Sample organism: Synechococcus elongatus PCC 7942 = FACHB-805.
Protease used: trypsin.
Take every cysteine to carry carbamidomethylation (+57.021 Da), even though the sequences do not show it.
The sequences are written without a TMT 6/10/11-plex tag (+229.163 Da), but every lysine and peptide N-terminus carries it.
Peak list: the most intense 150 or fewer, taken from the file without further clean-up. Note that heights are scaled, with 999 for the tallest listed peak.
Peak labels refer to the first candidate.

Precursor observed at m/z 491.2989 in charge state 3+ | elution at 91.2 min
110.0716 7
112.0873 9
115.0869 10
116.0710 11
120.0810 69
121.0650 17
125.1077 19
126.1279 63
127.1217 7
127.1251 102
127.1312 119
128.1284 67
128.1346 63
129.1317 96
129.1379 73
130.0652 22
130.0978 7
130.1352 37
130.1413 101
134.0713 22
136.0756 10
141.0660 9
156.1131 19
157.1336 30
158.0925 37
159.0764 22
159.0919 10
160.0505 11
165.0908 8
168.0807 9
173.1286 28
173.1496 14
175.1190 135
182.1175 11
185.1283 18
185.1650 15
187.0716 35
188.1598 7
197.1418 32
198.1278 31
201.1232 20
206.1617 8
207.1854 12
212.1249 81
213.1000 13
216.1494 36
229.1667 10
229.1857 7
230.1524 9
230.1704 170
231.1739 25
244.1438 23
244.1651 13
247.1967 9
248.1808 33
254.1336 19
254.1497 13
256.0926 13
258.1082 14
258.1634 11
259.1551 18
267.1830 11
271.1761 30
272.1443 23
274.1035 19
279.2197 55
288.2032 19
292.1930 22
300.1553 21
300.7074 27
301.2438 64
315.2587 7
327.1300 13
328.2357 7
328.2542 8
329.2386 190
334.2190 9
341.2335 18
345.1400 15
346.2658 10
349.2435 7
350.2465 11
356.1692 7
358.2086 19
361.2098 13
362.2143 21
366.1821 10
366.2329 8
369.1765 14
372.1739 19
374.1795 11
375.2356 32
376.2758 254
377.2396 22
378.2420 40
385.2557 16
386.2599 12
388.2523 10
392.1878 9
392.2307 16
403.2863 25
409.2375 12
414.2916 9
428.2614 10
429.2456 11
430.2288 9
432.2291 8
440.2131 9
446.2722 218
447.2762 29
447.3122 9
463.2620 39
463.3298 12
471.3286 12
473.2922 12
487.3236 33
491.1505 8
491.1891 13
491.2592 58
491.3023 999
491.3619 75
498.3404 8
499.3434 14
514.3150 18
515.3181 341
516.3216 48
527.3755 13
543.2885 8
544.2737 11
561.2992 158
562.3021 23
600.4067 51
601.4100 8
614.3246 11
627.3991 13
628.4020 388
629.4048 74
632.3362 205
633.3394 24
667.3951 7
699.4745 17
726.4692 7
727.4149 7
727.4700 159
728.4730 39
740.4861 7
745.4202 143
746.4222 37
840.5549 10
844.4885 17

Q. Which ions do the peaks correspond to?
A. 491.3023 [p^3], 628.4020 [b3], 515.3181 [b2], 446.2722 [y4], 632.3362 [y6], 329.2386 [b1], 230.1704 [intact tag], 727.4700 [b4], 561.2992 [y5], 745.4202 [y7], 175.1190 [y1], 127.1312 [tag reporter], 127.1251 [tag reporter], 130.1413 [tag reporter], 129.1317 [tag reporter], 629.4048 [b3+i], 129.1379 [tag reporter], 128.1284 [tag reporter], 301.2438 [a1], 128.1346 [tag reporter], 126.1279 [tag reporter], 600.4067 [a3], 516.3216 [b2+i], 728.4730 [b4+i], 158.0925 [y1-17], 130.1352 [tag reporter], 746.4222 [y7+i], 187.0716 [int. AD], 487.3236 [a2], 375.2356 [y3], 157.1336 [int. LA-28], 271.1761 [y2-17], 447.2762 [y4+i], 173.1286 [int. SL-28], 231.1739 [intact tag+i], 633.3394 [y6+i], 562.3021 [y5+i], 272.1443 [y5-18^2], 159.0764 [int. AS], 300.1553 [int. LAD], 201.1232 [int. SL], 288.2032 [y2], 358.2086 [y3-17], 274.1035 [int. DAS], 185.1283 [int. LA], 699.4745 [a4], 844.4885 [y8], 345.1400 [int. ADAS], 258.1082 [int. ADA], 256.0926 [int. DAS-18], 544.2737 [y5-17], 429.2456 [y4-17], 614.3246 [y6-18], 159.0919 [immonium W], 840.5549 [b5], 428.2614 [y4-18], 112.0873 [immonium R-17], 141.0660 [int. AS-18], 543.2885 [y5-18], 601.4100 [a3+i], 127.1217 [tag reporter], 727.4149 [y7-18]

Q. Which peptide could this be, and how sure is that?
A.
  VWLVLADASLR | 99%

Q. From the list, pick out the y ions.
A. y1, y2, y3, y4, y5, y6, y7 and y8.